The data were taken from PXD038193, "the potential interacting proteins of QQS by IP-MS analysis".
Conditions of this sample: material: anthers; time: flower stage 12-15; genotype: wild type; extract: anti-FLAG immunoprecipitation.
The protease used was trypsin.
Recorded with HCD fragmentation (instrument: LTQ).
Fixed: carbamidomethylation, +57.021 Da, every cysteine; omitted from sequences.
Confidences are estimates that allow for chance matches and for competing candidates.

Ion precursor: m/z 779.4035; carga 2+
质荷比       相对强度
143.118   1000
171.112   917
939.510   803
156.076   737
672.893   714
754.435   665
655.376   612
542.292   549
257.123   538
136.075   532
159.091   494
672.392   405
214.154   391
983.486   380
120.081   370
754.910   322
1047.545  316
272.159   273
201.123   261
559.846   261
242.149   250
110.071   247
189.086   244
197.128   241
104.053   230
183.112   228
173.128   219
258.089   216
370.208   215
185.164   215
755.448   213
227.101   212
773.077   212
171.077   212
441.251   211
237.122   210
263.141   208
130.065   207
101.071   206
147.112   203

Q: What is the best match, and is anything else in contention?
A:
1) AVTSGDCLVITALTH (99%)

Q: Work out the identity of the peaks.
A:
| m/z | ion |
|---|---|
| 110.071 | imm. H |
| 143.118 | a2 |
| 156.076 | y1 |
| 171.112 | b2 |
| 257.123 | y2 |
| 272.159 | b3 |
| 370.208 | y3 |
| 542.292 | y5 |
| 655.376 | y6 |
| 754.435 | y7 |

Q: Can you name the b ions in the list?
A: b2 and b3.